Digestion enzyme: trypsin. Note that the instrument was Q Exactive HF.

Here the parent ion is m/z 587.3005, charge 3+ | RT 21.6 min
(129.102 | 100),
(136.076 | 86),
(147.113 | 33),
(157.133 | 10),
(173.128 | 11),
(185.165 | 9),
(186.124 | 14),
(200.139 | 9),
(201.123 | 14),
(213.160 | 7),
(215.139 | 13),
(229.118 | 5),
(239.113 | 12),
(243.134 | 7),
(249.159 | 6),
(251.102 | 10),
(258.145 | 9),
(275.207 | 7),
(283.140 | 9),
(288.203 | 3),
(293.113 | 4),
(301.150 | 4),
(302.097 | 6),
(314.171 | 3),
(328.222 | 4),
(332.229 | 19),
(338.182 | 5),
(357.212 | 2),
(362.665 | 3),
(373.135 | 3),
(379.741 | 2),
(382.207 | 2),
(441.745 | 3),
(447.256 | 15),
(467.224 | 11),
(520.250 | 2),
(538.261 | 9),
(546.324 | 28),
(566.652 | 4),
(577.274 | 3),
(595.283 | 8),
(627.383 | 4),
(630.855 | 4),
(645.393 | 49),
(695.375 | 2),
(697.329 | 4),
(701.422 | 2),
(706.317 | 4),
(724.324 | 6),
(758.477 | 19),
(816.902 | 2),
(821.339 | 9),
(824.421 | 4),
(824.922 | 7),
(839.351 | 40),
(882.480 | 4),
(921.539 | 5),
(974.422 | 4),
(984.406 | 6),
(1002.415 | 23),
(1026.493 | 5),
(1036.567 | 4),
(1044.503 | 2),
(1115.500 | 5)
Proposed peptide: HTVEAGEDYIVVDGKK
Match confidence: 0.99
Mods: none; Molecular formula: C77H122N20O27; Theoretical neutral mass: 1758.8788 Da; Cleavages seen: 14 of 15; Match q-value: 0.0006; Neutral mass: 1758.880 Da; Order not shown by the fragments: H1-T2
Fragment assignments: {"y1-H2O": 129.102, "imm(Y)": 136.076, "y1": 147.113, "int. TV-CO": 173.128, "int. IV-CO": 185.165, "int. GK": 186.124, "int. TV": 201.123, "int. IV": 213.160, "int. VE": 229.118, "b2": 239.113, "y2": 275.207, "int. DGK": 301.150, "int. GED": 302.097, "int. VVD": 314.171, "y3": 332.229, "b3": 338.182, "b7(2+)": 362.665, "int. AGED": 373.135, "y7(2+)": 379.741, "y4": 447.256, "b4": 467.224, "b5-H2O": 520.250, "b5": 538.261, "y5": 546.324, "b6-H2O": 577.274, "b6": 595.283, "y6-H2O": 627.383, "y6": 645.393, "b7-H2O": 706.317, "b7": 724.324, "y7": 758.477, "b8-H2O": 821.339, "b8": 839.351, "y8": 921.539, "a9": 974.422, "b9-H2O": 984.406, "b9": 1002.415, "y9": 1036.567, "b10": 1115.500}